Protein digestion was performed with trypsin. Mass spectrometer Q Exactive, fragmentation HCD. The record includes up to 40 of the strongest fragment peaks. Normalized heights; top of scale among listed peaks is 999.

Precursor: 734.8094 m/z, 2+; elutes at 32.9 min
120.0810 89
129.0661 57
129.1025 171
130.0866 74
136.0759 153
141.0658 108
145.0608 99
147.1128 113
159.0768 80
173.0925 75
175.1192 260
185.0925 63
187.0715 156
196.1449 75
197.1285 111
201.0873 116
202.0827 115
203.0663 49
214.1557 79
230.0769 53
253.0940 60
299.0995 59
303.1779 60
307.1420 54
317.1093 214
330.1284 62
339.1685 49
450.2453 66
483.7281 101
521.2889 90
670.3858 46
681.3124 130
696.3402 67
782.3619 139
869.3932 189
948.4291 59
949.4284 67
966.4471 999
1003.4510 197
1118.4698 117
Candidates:
* ADSGGDPSTC[Carbamidomethyl]AFQR (confidence 99%)
Molecular formula: C58H89N19O24S
Precursor mass error: -0.4 ppm
Matched intensity: 63%
Bond coverage: 9 of 13
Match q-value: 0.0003
Neutral mass: 1467.604 Da
Order not shown by the fragments: A1-D2, S3-D6
Peak assignments:
120.0810 89 imm. F
129.0661 57 ?
129.1025 171 ?
130.0866 74 ?
136.0759 153 ?
141.0658 108 ?
145.0608 99 int. SG
147.1128 113 ?
159.0768 80 a2
173.0925 75 ?
175.1192 260 y1
185.0925 63 int. PS
187.0715 156 b2
196.1449 75 ?
197.1285 111 ?
201.0873 116 ?
202.0827 115 int. SGG
203.0663 49 int. DS
214.1557 79 ?
230.0769 53 int. GGD
253.0940 60 ?
299.0995 59 ?
303.1779 60 y2
307.1420 54 ?
317.1093 214 int. DSGG
330.1284 62 ?
339.1685 49 ?
450.2453 66 y3
483.7281 101 y8++
521.2889 90 y4
670.3858 46 ?
681.3124 130 y5
696.3402 67 ?
782.3619 139 y6
869.3932 189 y7
948.4291 59 y8-H2O
949.4284 67 y8-NH3
966.4471 999 y8
1003.4510 197 ?
1118.4698 117 ?